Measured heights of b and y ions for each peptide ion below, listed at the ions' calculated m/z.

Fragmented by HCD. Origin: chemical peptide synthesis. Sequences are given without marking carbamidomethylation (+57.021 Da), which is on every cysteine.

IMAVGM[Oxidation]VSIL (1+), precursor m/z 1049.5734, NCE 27
245.132 | 4 <b2+>; 316.169 | 17 <b3+>; 332.218 | 2 <y3+>; 415.237 | 14 <b4+>; 431.286 | 4 <y4+>;
472.259 | 8 <b5+>; 578.322 | 7 <y5+>; 619.294 | 74 <b6+>; 635.343 | 16 <y6+>; 718.363 | 100 <b7+>;
734.412 | 16 <y7+>; 805.395 | 50 <b8+>; 918.479 | 42 <b9+>; 936.489 | 2 <y9+>

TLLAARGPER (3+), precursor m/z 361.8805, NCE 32
175.119 | 28 <y1+>; 215.139 | 9 <b2+>; 307.672 | 2 <y5++>; 343.191 | 5 <y6++>; 378.709 | 29 <y7++>;
401.214 | 3 <y3+>; 435.251 | 100 <y8++>; 458.236 | 16 <y4+>; 491.793 | 15 <y9++>

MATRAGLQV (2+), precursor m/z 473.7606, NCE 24
118.086 | 20 <y1+>; 203.085 | 34 <b2+>; 246.145 | 19 <y2+>; 294.650 | 2 <b6++>; 304.133 | 3 <b3+>;
351.192 | 12 <b7++>; 359.229 | 3 <y3+>; 415.221 | 75 <b8++>; 416.250 | 2 <y4+>; 460.234 | 11 <b4+>;
487.287 | 2 <y5+>; 531.271 | 7 <b5+>; 588.292 | 14 <b6+>; 643.389 | 7 <y6+>; 701.376 | 100 <b7+>;
744.436 | 58 <y7+>; 815.473 | 41 <y8+>; 829.435 | 59 <b8+>

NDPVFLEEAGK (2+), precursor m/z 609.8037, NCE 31
147.113 | 3 <y1+>; 204.134 | 6 <y2+>; 230.077 | 26 <b2+>; 275.171 | 10 <y3+>; 327.130 | 15 <b3+>;
404.214 | 11 <y4+>; 426.198 | 3 <b4+>; 495.269 | 55 <y9++>; 533.257 | 18 <y5+>; 552.782 | 1 <y10++>;
573.267 | 2 <b5+>; 646.341 | 29 <y6+>; 793.409 | 100 <y7+>; 892.477 | 23 <y8+>; 989.530 | 53 <y9+>;
1104.557 | 1 <y10+>

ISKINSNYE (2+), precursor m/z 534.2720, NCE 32
148.060 | 100 <y1+>; 201.123 | 24 <b2+>; 311.124 | 93 <y2+>; 329.218 | 16 <b3+>; 379.214 | 7 <b7++>;
442.302 | 30 <b4+>; 556.345 | 14 <b5+>; 643.377 | 15 <b6+>; 757.420 | 57 <b7+>; 867.421 | 28 <y7+>;
920.484 | 10 <b8+>; 954.453 | 74 <y8+>

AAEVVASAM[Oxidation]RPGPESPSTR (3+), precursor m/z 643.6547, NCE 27
143.081 | 14 <b2+>; 272.124 | 28 <b3+>; 371.193 | 24 <b4+>; 464.230 | 1 <y9++>; 470.261 | 10 <b5+>;
541.298 | 4 <b6+>; 542.281 | 4 <y10++>; 547.283 | 2 <y5+>; 615.798 | 10 <y11++>; 628.330 | 1 <b7+>;
651.317 | 14 <y12++>; 694.833 | 51 <y13++>; 730.352 | 100 <y14++>; 779.886 | 82 <y15++>; 829.420 | 24 <y16++>;
893.941 | 8 <y17++>; 927.453 | 3 <y9+>

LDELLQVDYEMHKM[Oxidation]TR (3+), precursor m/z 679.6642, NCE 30
175.119 | 6 <y1+>; 229.118 | 68 <b2+>; 276.167 | 3 <y2+>; 358.161 | 100 <b3+>; 410.202 | 3 <y6++>;
423.202 | 10 <y3+>; 471.245 | 27 <b4+>; 551.297 | 14 <y4+>; 556.255 | 17 <y8++>; 613.768 | 19 <y9++>;
663.302 | 44 <y10++>; 688.356 | 12 <y5+>; 727.332 | 45 <y11++>; 783.874 | 65 <y12++>; 819.396 | 10 <y6+>;
840.416 | 18 <y13++>; 904.937 | 14 <y14++>; 948.439 | 4 <y7+>; 962.451 | 15 <y15++>; 1111.502 | 4 <y8+>;
1226.529 | 14 <y9+>; 1325.598 | 7 <y10+>